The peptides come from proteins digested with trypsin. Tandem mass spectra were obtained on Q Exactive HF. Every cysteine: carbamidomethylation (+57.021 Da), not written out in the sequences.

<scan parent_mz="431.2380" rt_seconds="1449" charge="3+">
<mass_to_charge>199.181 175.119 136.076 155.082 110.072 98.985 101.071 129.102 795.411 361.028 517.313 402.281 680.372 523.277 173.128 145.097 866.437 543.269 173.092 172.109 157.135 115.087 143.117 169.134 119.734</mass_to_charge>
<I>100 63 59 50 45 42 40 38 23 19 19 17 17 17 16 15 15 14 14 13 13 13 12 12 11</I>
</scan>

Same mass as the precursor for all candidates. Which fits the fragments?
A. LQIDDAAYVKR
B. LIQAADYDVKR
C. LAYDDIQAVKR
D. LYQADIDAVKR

(B)
Matched fragment ions of the b and y series: 2 for A, 6 for B, 2 for C and 2 for D.

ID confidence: 99%
What each peak is:
m/z 101.071: Q immonium
m/z 136.076: Y immonium
m/z 175.119: y1
m/z 199.181: a2
m/z 402.281: y3
m/z 517.313: y4
m/z 680.372: y5
m/z 795.411: y6
m/z 866.437: y7